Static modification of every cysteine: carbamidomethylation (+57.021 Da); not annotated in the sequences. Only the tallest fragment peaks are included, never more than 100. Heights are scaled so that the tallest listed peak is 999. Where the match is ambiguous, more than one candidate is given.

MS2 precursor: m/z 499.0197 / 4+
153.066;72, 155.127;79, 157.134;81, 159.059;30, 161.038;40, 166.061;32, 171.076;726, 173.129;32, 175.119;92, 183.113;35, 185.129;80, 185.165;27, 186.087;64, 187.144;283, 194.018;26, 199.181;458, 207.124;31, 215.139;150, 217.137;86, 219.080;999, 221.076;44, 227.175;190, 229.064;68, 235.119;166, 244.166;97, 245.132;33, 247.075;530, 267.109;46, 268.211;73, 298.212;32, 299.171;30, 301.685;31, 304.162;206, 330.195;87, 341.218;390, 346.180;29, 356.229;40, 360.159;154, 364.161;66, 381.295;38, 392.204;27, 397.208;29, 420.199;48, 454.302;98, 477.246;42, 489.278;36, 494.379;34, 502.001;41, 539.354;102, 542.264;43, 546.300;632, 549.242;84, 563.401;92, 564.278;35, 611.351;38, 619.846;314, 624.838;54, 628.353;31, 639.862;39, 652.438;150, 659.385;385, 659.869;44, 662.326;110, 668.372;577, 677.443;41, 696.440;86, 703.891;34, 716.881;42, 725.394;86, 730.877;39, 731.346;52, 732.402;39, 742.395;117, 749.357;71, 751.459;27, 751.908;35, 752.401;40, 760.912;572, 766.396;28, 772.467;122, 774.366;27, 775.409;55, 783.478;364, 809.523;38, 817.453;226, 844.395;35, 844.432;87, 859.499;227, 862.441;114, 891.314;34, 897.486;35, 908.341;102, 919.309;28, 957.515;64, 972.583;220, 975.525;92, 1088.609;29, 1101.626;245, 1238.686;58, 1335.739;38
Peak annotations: a2 = 219.080, y4 = 546.300, y11(2+) = 668.372, y13(2+) = 760.912, b2 = 247.075, LL-CO internal = 199.181, y5 = 659.385, y10(2+) = 619.846, y9 = 1101.626, y7 = 859.499, y14(2+) = 817.453, y8 = 972.583, LL internal = 227.175, PH internal = 235.119, b3 = 360.159, y6 = 772.467, b15-NH3(2+) = 844.432, y5(2+) = 330.195, ML-CO internal = 217.137, y12(2+) = 725.394, LA-CO internal = 157.134, LA internal = 185.129, b2-H2O = 229.064, PHE internal = 364.161, AN internal = 186.087, y10 = 1238.686, ANPH internal = 420.199, HE internal = 267.109, y12-NH3(2+) = 716.881, PHEL internal = 477.246, y13-NH3(2+) = 752.401, y11 = 1335.739, y13-H2O(2+) = 751.908, PHELS internal = 564.278, ML internal = 245.132, LLA internal = 298.212, PH-CO internal = 207.124, LAN internal = 299.171
Proposed peptides:
  DMLLANPHELSLLKERN | firm
PTMs: none
Error: +1.7 ppm
Bonds covered: 12 of 16
From protein: Protein DDI1 homolog 2 (DDI2, Q5TDH0)
Protein's organism: Homo sapiens
Order not fixed by the main ion series: D1-M2, K14-N17

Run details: Organism of origin: Homo sapiens. Sample details: strain: A549; material: cells; treatment: TNF-alpha; extract: diGly ubiquitin remnant enrichment, SCX fractionation; method: SILAC labelling; fraction: 3. How were the ions fragmented? By HCD.